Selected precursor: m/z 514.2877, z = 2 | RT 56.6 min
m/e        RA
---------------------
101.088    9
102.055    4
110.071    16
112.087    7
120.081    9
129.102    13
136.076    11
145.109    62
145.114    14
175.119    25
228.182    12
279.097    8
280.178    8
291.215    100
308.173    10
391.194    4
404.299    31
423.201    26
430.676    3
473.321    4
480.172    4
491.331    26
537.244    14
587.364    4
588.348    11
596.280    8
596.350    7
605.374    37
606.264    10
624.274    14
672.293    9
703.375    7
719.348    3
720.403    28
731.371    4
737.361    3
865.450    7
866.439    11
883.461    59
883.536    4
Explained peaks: 291.215 = y1 | 145.109 = tag ion | 605.374 = y4 | 404.299 = y2 | 423.201 = b4 | 491.331 = y3 | 110.071 = Imm-H | 537.244 = b5 | 624.274 = b6 | 588.348 = y4-NH3 | 606.264 = b6-H2O | 596.280 = a6 | 473.321 = y3-H2O | 587.364 = y4-H2O | 102.055 = a1 | 719.348 = b7-H2O | 737.361 = b7
Possible peptides:
  (ac)-SVHGNSLK(itraq4): 80%
  (ac)-SVGHNSLK(itraq4): 15%

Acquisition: Species: Mus musculus. The sample: material: primary astrocytes; extract: singly phosphorylated peptides; fraction: 2. Enzymatic digestion was performed using trypsin. Mass spectrometer: Q Exactive.